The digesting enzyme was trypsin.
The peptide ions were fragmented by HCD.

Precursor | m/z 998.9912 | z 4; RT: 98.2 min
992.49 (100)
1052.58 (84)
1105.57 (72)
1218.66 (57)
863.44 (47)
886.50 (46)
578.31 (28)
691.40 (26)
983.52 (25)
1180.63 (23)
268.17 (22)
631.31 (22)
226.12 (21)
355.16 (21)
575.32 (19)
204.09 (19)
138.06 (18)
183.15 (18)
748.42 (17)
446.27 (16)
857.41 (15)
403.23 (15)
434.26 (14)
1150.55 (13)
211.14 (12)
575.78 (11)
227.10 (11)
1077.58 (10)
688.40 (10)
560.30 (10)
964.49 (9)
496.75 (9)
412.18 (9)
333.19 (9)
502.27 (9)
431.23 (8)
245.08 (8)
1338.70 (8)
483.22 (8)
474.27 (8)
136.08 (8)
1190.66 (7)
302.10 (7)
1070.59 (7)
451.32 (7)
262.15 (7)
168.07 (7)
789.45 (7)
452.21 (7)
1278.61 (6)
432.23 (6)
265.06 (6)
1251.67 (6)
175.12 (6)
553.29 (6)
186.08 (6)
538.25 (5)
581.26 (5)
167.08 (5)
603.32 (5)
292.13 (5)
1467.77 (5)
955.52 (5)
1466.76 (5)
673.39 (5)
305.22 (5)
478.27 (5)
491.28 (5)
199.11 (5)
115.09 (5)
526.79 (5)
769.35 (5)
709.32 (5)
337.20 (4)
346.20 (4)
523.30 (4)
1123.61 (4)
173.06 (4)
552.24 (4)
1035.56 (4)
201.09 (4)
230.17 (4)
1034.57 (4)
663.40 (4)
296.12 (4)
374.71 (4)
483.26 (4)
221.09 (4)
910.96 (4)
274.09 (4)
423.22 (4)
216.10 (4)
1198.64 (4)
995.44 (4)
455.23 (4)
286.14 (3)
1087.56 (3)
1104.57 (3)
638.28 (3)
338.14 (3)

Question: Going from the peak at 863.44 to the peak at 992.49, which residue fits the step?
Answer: Gap of 129.05 observed, consistent with residue mass 129.04 for glutamate (E).

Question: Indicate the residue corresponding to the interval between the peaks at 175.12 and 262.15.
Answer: Between the peaks lies a gap of 87.03, matching serine (S), for which the residue mass is 87.03.

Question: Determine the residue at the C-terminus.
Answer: R, arginine.

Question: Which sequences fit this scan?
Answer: [TMTpro]-EGSLGDELLPLGYAEPEPQEGASAGAPS[Phospho]PTLELASR
Reliability: very high

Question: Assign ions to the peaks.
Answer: 136.08 (immonium Y) | 173.06 (int GD) | 175.12 (y1) | 183.15 (int LP-CO) | 199.11 (int PT) | 201.09 (int AE) | 211.14 (int LP) | 216.10 (int GAS) | 221.09 (int GY) | 226.12 (int PQ) | 227.10 (int EP) | 245.08 (int DE) | 262.15 (y2) | 265.06 (int PS[Phospho]) | 268.17 (int PLG) | 286.14 (int LGD) | 292.13 (int GYA) | 302.10 (int GDE) | 305.22 (cleaved tag) | 333.19 (y3) | 355.16 (int EPQ) | 412.18 (int PQEG) | 431.23 (int PLGY) | 434.26 (b1) | 446.27 (y4) | 452.21 (int PEPQ) | 478.27 (y9-H3PO4++) | 483.22 (int PQEGA) | 491.28 (b2) | 502.27 (int PLGYA) | 526.79 (y10-H3PO4++) | 560.30 (b3-H2O) | 575.32 (y5) | 575.78 (y10++) | 578.31 (b3) | 581.26 (int PEPQE) | 631.31 (int PLGYAE) | 638.28 (int PEPQEG) | 663.40 (a4) | 673.39 (b4-H2O) | 688.40 (y6) | 691.40 (b4) | 748.42 (b5) | 789.45 (y7) | 863.44 (b6) | 886.50 (y8) | 910.96 (y19-H3PO4++) | 955.52 (y9-H3PO4) | 964.49 (a7) | 992.49 (b7) | 1052.58 (y10-H3PO4) | 1077.58 (a8) | 1087.56 (b8-H2O) | 1105.57 (b8) | 1123.61 (y11-H3PO4) | 1150.55 (y10) | 1180.63 (y12-H3PO4) | 1190.66 (a9) | 1218.66 (b9) | 1251.67 (y13-H3PO4) | 1278.61 (y12) | 1338.70 (y14-H3PO4) | 1466.76 (y16-H3PO4) | 1467.77 (y16-H3PO4 iso1)

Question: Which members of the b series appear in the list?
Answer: b1, b2, b3, b4, b5, b6, b7, b8 and b9.

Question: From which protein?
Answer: BTB/POZ domain-containing protein KCTD12 (Kctd12, Q6WVG3), residues 151 to 186.

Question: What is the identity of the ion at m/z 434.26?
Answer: That's b1 at m/z 434.26, in other words the first residue (E), charge 1+.